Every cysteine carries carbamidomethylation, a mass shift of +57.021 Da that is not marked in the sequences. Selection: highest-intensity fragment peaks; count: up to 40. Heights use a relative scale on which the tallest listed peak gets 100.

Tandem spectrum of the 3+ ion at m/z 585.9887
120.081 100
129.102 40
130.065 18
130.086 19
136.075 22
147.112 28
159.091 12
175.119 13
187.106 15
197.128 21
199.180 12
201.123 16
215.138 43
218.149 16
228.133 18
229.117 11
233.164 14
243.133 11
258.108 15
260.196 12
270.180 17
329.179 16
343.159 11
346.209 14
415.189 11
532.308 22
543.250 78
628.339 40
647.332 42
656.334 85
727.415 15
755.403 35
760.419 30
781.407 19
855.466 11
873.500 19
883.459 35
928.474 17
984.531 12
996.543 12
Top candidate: REEQIVQLLN[+0.9840]SVQAK (confidence 0.99)
PTMs: deamidation on N10; Molecular formula: C75H130N22O26; Monoisotopic mass: 1754.9527 Da; Error: -4.8 ppm; Share of listed intensity explained: 64%; Cleavages seen: 11 of 14
Explained peaks: 147.112 y1 | 218.149 y2 | 346.209 y3 | 532.308 y5 | 647.332 y6 | 760.419 y7 | 873.500 y8 | 415.189 b3 | 543.250 b4 | 656.334 b5 | 755.403 b6 | 883.459 b7 | 996.543 b8 | 129.102 y1-H2O | 130.086 y1-NH3 | 201.123 y2-NH3 | 329.179 y3-NH3 | 984.531 y9-NH3 | 628.339 a5 | 855.466 a7 | 187.106 internal SV | 228.133 internal VQ | 229.117 internal LN[+0.9840] | 258.108 internal EQ

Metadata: Sample from Mus musculus. Sample details: material: male germ cells; fraction: fraction 3. Enzyme: trypsin. The instrument in this experiment was Q Exactive HF; ions were fragmented by HCD.